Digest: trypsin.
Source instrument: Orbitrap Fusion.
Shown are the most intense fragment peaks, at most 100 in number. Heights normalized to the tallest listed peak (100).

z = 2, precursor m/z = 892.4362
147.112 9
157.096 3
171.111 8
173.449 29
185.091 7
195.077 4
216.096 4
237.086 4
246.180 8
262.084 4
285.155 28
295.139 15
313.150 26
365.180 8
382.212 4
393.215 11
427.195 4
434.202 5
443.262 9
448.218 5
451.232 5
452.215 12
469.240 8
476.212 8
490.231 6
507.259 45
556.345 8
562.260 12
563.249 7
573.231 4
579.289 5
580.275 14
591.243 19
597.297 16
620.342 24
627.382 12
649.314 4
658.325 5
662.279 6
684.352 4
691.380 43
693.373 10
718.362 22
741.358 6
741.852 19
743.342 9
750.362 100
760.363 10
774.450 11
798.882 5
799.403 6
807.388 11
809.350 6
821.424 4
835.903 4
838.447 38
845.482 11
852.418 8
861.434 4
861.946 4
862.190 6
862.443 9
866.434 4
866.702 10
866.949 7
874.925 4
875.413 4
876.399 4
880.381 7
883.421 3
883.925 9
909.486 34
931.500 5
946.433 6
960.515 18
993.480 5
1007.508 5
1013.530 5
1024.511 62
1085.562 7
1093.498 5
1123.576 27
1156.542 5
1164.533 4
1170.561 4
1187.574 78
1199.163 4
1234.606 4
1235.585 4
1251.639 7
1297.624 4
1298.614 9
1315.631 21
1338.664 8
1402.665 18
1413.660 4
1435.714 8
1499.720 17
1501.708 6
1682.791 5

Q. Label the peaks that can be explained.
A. [(147.112, "y1"), (246.180, "y2"), (393.215, "y3"), (507.259, "y4"), (620.342, "y5"), (691.380, "y6"), (838.447, "y7"), (909.486, "y8"), (1024.511, "y9"), (1187.574, "y10"), (1315.631, "y11"), (658.325, "y11(2+)"), (1402.665, "y12"), (1499.720, "y13"), (750.362, "y13(2+)"), (807.388, "y14(2+)"), (835.903, "y15(2+)"), (171.111, "b2"), (285.155, "b3"), (382.212, "b4"), (469.240, "b5"), (597.297, "b6"), (760.363, "b7"), (946.433, "b9"), (1093.498, "b10"), (1164.533, "b11"), (443.262, "y4-64"), (490.231, "y4-17"), (556.345, "y5-64"), (627.382, "y6-64"), (774.450, "y7-64"), (821.424, "y7-17"), (845.482, "y8-64"), (960.515, "y9-64"), (1123.576, "y10-64"), (1170.561, "y10-17"), (1251.639, "y11-64"), (1297.624, "y11-18"), (1298.614, "y11-17"), (649.314, "y11-18(2+)"), (1338.664, "y12-64"), (1435.714, "y13-64"), (718.362, "y13-64(2+)"), (741.358, "y13-18(2+)"), (741.852, "y13-17(2+)"), (365.180, "b4-17"), (451.232, "b5-18"), (452.215, "b5-17"), (579.289, "b6-18"), (580.275, "b6-17"), (743.342, "b7-17"), (883.421, "precursor-18(2+)"), (883.925, "precursor-17(2+)"), (157.096, "PS-28 internal"), (185.091, "PS internal"), (216.096, "SQ internal"), (262.084, "NM(+15.99) internal"), (295.139, "PSQ-18 internal"), (313.150, "PSQ internal"), (427.195, "NPSQ internal"), (476.212, "PSQY internal"), (591.243, "PSQYD internal"), (662.279, "PSQYDA internal")]

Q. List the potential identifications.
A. LGNPSQYDAFAINM(+15.99)VK
Estimated probability: 0.99
Not ruled out: -

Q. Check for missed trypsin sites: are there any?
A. No site was missed.

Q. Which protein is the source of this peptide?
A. Sugar-binding protein (WMQ36_28055, A0ABV1DFM2, Enterocloster hominis), residues 125 to 140.

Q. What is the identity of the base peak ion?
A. Peak at m/z 750.362, assigned y13(2+): the last 13 residues (PSQYDAFAINMVK), charge 2+.